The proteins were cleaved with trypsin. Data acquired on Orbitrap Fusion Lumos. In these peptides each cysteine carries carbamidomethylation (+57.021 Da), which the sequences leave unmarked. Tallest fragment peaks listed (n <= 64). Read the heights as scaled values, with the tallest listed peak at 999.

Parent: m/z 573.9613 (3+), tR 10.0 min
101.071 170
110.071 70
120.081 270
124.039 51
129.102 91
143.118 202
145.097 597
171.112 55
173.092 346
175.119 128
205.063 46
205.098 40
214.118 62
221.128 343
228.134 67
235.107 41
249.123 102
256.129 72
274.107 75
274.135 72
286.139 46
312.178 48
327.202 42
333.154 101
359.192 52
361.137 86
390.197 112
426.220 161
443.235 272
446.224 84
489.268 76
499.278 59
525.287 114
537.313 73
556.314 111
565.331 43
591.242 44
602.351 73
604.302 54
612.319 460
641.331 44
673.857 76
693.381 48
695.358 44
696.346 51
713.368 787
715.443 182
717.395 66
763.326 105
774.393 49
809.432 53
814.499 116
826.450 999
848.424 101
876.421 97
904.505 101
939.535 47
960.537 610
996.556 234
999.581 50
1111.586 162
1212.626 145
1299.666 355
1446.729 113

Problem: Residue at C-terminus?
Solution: Residue: arginine (R).

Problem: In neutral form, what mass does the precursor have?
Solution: 1718.862 Da, the result of (m/z minus 1.00728) times 3.

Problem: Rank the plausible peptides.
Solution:
#1 TATFSTDGILTSVNHR (99%)

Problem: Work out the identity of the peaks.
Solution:
110.07 → immonium H
120.08 → immonium F
143.12 → int GI-CO
145.10 → a2
171.11 → int GI
173.09 → b2
175.12 → y1
205.10 → y3-NH3^2
214.12 → int VN
221.13 → int TF-CO
235.11 → int FS
249.12 → int TF
256.13 → b3-H2O
286.14 → int DGI
312.18 → y2
361.14 → int STDG
426.22 → y3
525.29 → y4
612.32 → y5
641.33 → y12-H2O^2
695.36 → y6-H2O
696.35 → y6-NH3
713.37 → y6
763.33 → b8-H2O
774.39 → y14^2
809.43 → y7-NH3
826.45 → y7
939.54 → y8
996.56 → y9
1111.59 → y10
1212.63 → y11
1299.67 → y12
1446.73 → y13

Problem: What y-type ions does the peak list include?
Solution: y1, y2, y3, y4, y5, y6, y7, y8, y9, y10, y11, y12, y13 and y14.

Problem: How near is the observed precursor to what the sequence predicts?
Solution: theoretical_mz=573.9602; error=+1.9 ppm.

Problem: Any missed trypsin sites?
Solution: Missed cleavages: none.